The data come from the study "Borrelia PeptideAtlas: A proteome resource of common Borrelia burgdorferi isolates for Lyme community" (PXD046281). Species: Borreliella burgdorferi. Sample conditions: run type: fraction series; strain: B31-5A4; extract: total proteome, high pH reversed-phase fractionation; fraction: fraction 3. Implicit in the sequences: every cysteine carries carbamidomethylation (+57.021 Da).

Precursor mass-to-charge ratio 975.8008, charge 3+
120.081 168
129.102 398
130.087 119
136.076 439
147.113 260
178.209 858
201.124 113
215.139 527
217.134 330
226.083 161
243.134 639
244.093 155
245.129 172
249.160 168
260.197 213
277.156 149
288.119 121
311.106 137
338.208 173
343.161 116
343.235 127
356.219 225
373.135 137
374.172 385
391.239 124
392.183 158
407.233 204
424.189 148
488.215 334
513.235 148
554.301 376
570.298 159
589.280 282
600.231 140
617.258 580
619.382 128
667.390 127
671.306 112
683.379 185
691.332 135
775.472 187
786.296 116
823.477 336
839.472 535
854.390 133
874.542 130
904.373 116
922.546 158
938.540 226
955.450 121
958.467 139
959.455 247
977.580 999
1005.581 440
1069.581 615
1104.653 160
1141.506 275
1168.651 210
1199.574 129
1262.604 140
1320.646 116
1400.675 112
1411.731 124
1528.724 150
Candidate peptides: {"EILYDGYTGEPFENEVMVGVIYM[Oxidation]LK": 0.60, "EILYDGYTGEPFENEVM[Oxidation]VGVIYMLK": 0.40}
Interpreted peaks (first sequence): 120.081 = immonium F, 129.102 = y1-H2O, 130.087 = y1-NH3, 136.076 = immonium Y, 147.113 = y1, 215.139 = a2, 243.134 = b2, 260.197 = y2, 288.119 = internal TGE, 338.208 = b3-H2O, 343.161 = internal NEV, 343.235 = y3-CH4SO, 356.219 = b3, 373.135 = internal ENE, 374.172 = internal EPF, 392.183 = internal LYD, 407.233 = y3, 424.189 = internal IYM[Oxidation], 488.215 = internal PFEN, 570.298 = y4, 617.258 = internal PFENE, 619.382 = y5-CH4SO, 683.379 = y5, 691.332 = b6, 775.472 = y7-CH4SO, 839.472 = y7, 854.390 = b7, 874.542 = y8-CH4SO, 938.540 = y8, 955.450 = b8, 1005.581 = y9-CH4SO, 1069.581 = y9, 1104.653 = y10-CH4SO, 1141.506 = b10, 1168.651 = y10, 1411.731 = y12